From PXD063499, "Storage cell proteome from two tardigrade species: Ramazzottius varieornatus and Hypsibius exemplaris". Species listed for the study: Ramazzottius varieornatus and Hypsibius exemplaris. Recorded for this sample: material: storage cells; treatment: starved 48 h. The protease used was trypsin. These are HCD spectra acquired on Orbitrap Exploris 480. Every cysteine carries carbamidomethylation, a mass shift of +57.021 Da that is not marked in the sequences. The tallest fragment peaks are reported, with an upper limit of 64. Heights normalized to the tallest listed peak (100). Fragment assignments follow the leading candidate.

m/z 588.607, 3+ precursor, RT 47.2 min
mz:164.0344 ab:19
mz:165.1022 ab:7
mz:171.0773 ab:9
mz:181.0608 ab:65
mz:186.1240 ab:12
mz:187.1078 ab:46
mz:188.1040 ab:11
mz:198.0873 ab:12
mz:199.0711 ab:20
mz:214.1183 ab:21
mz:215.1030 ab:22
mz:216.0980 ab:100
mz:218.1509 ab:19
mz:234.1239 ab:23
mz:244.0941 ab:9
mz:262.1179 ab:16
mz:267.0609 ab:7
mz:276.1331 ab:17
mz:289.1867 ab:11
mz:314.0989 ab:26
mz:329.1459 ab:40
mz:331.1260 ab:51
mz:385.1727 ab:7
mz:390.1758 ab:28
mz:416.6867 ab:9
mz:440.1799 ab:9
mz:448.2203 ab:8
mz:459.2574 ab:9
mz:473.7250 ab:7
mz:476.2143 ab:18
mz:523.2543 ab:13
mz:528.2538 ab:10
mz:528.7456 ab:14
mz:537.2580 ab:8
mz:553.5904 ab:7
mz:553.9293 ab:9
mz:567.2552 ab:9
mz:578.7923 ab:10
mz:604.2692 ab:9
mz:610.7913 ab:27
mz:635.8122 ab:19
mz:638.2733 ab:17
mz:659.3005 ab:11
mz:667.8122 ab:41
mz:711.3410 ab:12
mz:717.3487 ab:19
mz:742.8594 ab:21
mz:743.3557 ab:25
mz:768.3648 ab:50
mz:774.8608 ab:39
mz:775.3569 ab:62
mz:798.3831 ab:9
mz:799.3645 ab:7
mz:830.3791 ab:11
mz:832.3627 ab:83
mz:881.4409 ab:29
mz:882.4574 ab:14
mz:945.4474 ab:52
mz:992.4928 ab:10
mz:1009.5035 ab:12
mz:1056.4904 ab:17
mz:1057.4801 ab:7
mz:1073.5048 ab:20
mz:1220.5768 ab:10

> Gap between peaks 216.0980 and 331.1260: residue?
The peaks are 115.0280 apart, matching aspartate (D) with residue mass 115.0269.

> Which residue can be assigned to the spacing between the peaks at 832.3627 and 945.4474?
Gap 113.0847: leucine or isoleucine (L/I), residue mass 113.0841.

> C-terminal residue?
Lysine, K.

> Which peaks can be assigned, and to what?
186.1240 -> internal-VN-CO, 187.1078 -> internal-DV-CO, 188.1040 -> a2, 198.0873 -> b2-H2O, 199.0711 -> b2-NH3, 214.1183 -> internal-VN, 215.1030 -> internal-DV, 216.0980 -> b2, 218.1509 -> y2, 234.1239 -> internal-NF-CO, 244.0941 -> internal-QD, 262.1179 -> internal-NF, 276.1331 -> internal-FQ, 289.1867 -> y3, 314.0989 -> b3-NH3, 329.1459 -> internal-DVN, 331.1260 -> b3, 390.1758 -> internal-NFQ, 416.6867 -> y8^2+, 459.2574 -> y5-CH4SO, 476.2143 -> internal-DVNF, 523.2543 -> y5, 528.2538 -> y10-H2O^2+, 528.7456 -> y10-NH3^2+, 537.2580 -> y10^2+, 578.7923 -> y11-CH4SO^2+, 610.7913 -> y11^2+, 635.8122 -> y12-CH4SO^2+, 659.3005 -> y12-NH3^2+, 667.8122 -> y12^2+, 711.3410 -> y7-CH4SO, 717.3487 -> y13^2+, 742.8594 -> y14-CH4SO^2+, 743.3557 -> y14-CH4SO^2+ 13C, 768.3648 -> y8-CH4SO, 774.8608 -> y14^2+, 775.3569 -> y14^2+ 13C, 830.3791 -> y15-NH3^2+, 832.3627 -> y8, 945.4474 -> y9, 1009.5035 -> y10-CH4SO, 1056.4904 -> y10-NH3, 1073.5048 -> y10, 1220.5768 -> y11

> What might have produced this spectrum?
SQDVNFQIGHDSM(ox)AAK (prob. 99%)